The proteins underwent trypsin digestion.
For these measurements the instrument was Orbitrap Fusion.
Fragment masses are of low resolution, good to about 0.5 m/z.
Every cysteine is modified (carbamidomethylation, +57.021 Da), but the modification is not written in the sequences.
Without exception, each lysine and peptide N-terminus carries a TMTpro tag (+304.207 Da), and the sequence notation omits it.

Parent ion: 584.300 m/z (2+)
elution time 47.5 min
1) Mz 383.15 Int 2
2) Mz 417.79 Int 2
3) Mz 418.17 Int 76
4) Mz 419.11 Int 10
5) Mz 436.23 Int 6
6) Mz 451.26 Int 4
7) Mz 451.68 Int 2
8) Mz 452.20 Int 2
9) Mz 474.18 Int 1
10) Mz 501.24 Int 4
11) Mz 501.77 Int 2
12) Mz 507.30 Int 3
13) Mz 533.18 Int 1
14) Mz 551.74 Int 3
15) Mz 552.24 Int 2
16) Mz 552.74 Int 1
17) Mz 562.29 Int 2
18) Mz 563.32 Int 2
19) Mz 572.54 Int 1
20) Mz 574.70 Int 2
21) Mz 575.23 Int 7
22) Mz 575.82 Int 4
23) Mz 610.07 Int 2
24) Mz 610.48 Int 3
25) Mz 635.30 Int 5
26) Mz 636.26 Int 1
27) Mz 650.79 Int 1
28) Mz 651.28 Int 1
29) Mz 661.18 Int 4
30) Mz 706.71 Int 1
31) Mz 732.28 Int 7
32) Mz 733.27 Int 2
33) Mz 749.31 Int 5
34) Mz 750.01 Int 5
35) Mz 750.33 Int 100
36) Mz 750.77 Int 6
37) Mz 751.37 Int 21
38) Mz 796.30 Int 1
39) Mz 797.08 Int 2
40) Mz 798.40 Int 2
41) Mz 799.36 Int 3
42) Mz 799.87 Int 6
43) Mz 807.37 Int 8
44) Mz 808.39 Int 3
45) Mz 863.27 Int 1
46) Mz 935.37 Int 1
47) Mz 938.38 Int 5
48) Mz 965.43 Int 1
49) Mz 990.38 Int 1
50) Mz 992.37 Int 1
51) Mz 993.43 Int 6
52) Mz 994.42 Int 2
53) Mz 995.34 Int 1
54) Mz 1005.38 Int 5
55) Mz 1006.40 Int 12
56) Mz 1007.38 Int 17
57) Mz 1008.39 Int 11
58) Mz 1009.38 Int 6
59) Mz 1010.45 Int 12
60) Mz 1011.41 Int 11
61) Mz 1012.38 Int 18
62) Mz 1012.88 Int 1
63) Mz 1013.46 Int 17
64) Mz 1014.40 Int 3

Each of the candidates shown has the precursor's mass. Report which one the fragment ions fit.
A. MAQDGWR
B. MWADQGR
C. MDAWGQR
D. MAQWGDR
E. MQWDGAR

(A)
Ion matches (b and y): 10 for A, 4 for B, 5 for C, 7 for D and 5 for E.

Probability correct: 0.99
Interpreted peaks:
- y3, 418.17
- y3 13C, 419.11
- b1, 436.23
- b2, 507.30
- prec-H2O++, 575.23
- b3, 635.30
- b3 13C, 636.26
- y5, 661.18
- b4, 750.33
- b5, 807.37
- b5 13C, 808.39
- b6, 993.43
- b6 13C, 994.42